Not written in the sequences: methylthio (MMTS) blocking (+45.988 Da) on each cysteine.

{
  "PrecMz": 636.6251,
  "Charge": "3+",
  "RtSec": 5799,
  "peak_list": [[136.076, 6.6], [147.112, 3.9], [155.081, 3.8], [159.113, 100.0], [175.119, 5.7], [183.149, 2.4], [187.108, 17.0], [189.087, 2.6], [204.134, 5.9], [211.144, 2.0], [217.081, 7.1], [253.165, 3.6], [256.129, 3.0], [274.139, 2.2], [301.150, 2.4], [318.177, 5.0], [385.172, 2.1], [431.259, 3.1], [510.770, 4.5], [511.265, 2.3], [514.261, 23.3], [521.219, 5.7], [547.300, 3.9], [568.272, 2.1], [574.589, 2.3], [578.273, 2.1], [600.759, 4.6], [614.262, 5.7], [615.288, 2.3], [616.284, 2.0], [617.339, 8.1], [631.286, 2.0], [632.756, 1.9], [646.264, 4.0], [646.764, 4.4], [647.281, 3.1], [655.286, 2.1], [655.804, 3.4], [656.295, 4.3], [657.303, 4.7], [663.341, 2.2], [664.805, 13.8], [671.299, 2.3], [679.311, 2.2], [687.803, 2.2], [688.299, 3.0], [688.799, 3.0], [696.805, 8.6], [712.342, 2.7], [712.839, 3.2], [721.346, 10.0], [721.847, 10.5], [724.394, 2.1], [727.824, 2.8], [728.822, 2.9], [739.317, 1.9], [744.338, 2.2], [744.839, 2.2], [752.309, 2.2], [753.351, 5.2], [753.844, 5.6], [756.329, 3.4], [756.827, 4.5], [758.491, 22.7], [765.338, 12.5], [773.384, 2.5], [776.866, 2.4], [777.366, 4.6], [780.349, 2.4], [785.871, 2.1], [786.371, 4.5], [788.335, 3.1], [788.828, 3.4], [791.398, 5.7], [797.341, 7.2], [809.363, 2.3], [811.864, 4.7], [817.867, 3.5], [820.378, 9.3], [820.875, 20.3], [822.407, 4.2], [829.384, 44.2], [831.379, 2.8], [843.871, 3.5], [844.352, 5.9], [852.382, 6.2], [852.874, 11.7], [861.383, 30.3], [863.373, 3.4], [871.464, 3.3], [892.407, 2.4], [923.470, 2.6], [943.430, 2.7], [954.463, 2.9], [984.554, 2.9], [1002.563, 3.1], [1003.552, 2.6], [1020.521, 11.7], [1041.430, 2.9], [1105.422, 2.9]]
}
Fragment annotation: 147.112 is y1 | 159.113 is a2 | 187.108 is b2 | 204.134 is y2 | 256.129 is b3-H2O | 274.139 is b3 | 301.150 is y3-NH3 | 318.177 is y3 | 385.172 is b4-H2O | 431.259 is y4 | 574.589 is y14^3+ | 615.288 is prec-CH4SO^3+ | 617.339 is y5 | 646.264 is b11^2+ | 646.764 is b11^2+ M+1 | 664.805 is y11-CH4SO^2+ | 687.803 is y11-H2O^2+ | 688.299 is y11-NH3^2+ | 688.799 is y11-NH3^2+ M+1 | 696.805 is y11^2+ | 721.346 is y12-CH4SO^2+ | 721.847 is y12-CH4SO^2+ M+1 | 744.338 is y12-H2O^2+ | 744.839 is y12-NH3^2+ | 752.309 is y6-H2O | 753.351 is y12^2+ | 785.871 is y13-CH4SO^2+ | 809.363 is y13-NH3^2+ | 817.867 is y13^2+ | 829.384 is y14-CH4SO^2+ | 843.871 is b14-H2O^2+ | 844.352 is b14-NH3^2+ | 852.382 is y14-H2O^2+ | 852.874 is b14^2+ | 861.383 is y14^2+
Candidates, best first:
* SVSELPIM[Oxidation]HQDWLNGK + a calcium ion in place of two protons (+37.947 Da) (site open), good
Precursor neutral mass: 1906.853 Da

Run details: This sample is of Homo sapiens origin. The sample: strain: HEK293T; material: cells (anti-FLAG immunoprecipitate); treatment: empty vector control; time: 48 h after transfection; extract: glycine eluate, trypsin digest. The enzyme used for digestion was trypsin. Setup: Q Exactive, HCD.